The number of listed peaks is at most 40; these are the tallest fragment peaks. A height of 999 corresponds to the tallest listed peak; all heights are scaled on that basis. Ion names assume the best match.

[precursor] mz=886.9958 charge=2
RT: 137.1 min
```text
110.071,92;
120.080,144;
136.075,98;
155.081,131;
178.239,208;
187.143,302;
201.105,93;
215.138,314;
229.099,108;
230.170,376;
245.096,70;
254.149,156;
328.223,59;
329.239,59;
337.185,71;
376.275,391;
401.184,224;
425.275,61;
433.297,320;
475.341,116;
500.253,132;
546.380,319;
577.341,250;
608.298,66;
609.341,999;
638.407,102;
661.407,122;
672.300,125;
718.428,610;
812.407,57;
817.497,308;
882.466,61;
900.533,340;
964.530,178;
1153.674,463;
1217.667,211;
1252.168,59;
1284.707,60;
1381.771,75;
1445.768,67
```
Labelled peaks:
ion	m/z
y1 +K[+229.1629]	376.28
y2 +G	433.30
y3 +I	546.38
y4 +D	661.41
y5 +G	718.43
y6 +V	817.50
y7 +M[+15.9949]	964.53
y10 +PGV	1217.67
y10^2+	609.34
y12 +PM	1445.77
b2 +TL	215.14
b3 +L	328.22
b4 +P	425.28
y7-CH4SO	900.53
y10-CH4SO	1153.67
y10-CH4SO^2+	577.34
y12-CH4SO	1381.77
a2	187.14
PG internal	155.08
PM-CO internal	201.11
PM internal	229.10
PGV internal	254.15
PGVM[+15.9949] internal	401.18
PGVM[+15.9949]V internal	500.25
intact tag	230.17
Assignment: TLLPMPGVM[+15.9949]VGDIGK[+229.1629]
ID confidence: very strong, 99%
PTMs: oxidation on M9 and a TMT 6/10/11-plex tag on K15
Molecular formula: C76[13C]4H138N17[15N]O22S2
Theoretical neutral mass: 1771.9779 Da
Mass error: -0.5 ppm
Explained intensity: 83%
Bonds covered: 11 of 14
Protein: Acyl-coenzyme A oxidase (ACOX3, A0ABI7Z2U2)
Position in protein: 235-249
Measured neutral mass: 1771.977 Da

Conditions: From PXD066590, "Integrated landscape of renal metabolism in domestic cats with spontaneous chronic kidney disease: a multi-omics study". The sample under study is from Felis catus. Conditions of this sample: material: kidney cortex. Cleaved with trypsin. The experiment used Orbitrap Fusion Lumos as its mass spectrometer.